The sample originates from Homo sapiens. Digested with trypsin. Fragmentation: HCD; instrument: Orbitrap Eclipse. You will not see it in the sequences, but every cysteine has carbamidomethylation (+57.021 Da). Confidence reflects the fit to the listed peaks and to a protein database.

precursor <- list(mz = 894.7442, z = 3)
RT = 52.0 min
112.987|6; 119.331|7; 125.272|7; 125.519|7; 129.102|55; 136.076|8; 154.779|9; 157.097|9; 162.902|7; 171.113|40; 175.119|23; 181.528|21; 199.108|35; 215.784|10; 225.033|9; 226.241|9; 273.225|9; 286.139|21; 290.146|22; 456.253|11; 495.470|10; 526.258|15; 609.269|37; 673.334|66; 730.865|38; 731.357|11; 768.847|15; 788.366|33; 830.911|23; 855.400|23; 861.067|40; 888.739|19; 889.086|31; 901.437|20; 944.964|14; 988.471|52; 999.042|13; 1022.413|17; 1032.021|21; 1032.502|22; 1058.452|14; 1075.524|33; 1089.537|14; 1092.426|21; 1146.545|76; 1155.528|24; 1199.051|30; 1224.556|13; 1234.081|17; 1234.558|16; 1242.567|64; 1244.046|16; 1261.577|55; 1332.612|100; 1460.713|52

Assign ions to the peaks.
1332.612 [y12], 1146.545 [y10], 673.334 [y5], 1242.567 [y23^2+], 1261.577 [y11], 1460.713 [y13], 988.471 [y8], 861.067 [y24^3+], 171.113 [a2], 730.865 [y13^2+], 199.108 [b2], 788.366 [y6], 1075.524 [y20^2+], 889.086 [p-NH3^3+], 1199.051 [y22^2+], 1155.528 [y21^2+], 175.119 [y1], 830.911 [y15^2+], 286.139 [b3], 901.437 [y7], 888.739 [p-H2O^3+], 1022.413 [b10], 526.258 [y4], 768.847 [b15^2+], 944.964 [y17^2+], 1089.537 [y9], 136.076 [Imm-Y]

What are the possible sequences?
TPSSCSSSLDSIKADGTSLDFSTYR
Match confidence: 0.99